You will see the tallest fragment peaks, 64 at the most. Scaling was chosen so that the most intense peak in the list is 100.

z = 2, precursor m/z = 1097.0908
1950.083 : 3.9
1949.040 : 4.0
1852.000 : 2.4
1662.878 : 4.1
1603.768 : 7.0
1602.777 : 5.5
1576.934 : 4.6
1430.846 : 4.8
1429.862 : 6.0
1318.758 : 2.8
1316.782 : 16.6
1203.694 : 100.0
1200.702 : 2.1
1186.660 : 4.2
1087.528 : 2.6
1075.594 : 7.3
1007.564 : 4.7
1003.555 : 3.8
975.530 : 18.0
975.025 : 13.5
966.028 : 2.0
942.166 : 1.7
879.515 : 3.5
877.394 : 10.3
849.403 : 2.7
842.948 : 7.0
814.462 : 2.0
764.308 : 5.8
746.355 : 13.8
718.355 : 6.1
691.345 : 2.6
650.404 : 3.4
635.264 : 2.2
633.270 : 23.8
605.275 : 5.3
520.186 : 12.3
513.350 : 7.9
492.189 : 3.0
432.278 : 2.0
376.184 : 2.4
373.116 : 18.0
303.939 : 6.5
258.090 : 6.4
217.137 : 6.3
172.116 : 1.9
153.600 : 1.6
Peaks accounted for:
1203.694,y10
633.270,int. PC(+57.02)DFL
975.530,y16++ 13C
373.116,int. PC(+57.02)D
1316.782,y11
746.355,int. PC(+57.02)DFLI
975.025,y16++
520.186,int. PC(+57.02)DF
877.394,b7
513.350,y4
258.090,int. PC(+57.02)
217.137,a2
1429.862,y12
764.308,b6
1007.564,y8
1576.934,y13
1186.660,y10-NH3
1949.040,y16
879.515,y7
650.404,y5
849.403,a7
1087.528,b9
1852.000,y15
376.184,int. DFL
966.028,y16-H2O++
Sequence: MIPC(+57.02)DFLIPVQTQHPIRK (0.99)
Mods: carbamidomethylation on C4 | Chemical formula: C99H161N27O25S2 | Precursor mass error: +3.3 ppm | Explained intensity: 78% | Cleavages seen: 11 of 17 | Neutral mass: 2192.167 Da

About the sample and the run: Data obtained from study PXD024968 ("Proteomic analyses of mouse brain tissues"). Sample organism: Mus musculus. enzyme=trypsin. Run on Q Exactive HF, fragmented with HCD.